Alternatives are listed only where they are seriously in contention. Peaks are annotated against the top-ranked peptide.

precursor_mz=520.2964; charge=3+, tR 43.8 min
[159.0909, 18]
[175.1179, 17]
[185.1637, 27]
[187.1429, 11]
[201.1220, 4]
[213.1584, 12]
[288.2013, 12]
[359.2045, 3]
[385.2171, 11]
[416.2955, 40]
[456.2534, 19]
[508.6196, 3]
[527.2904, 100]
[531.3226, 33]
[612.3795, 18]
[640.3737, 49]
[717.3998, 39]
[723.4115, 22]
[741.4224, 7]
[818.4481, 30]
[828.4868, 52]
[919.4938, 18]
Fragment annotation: y3 +LRK at 416.2955, y4 +D at 531.3226, y5 +W at 717.3998, y5^2+ at 359.2045, y6 +T at 818.4481, y7 +T at 919.4938, b3 +RLD at 385.2171, b4 +A at 456.2534, b5 +A at 527.2904, b6 +L at 640.3737, b7 +T at 741.4224, b7-H2O at 723.4115, a6 at 612.3795, imm(W) at 159.0909
Shortlist:
1. RLDAALTTWDLRK | almost certain, 99%
Elemental formula: C69H115N21O20; Precursor mass error: +3.0 ppm; Matched intensity: 75%; Cleavages seen: 8 of 12; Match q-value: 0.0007

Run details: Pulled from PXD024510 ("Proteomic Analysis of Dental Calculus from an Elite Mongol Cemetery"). Conditions of this sample: organism: Homo sapiens; material: dental calculus (archaeological); extract: SP3 protein extraction, trypsin digest. Proteins were proteolysed with trypsin. Mass spectrometer used: Q Exactive.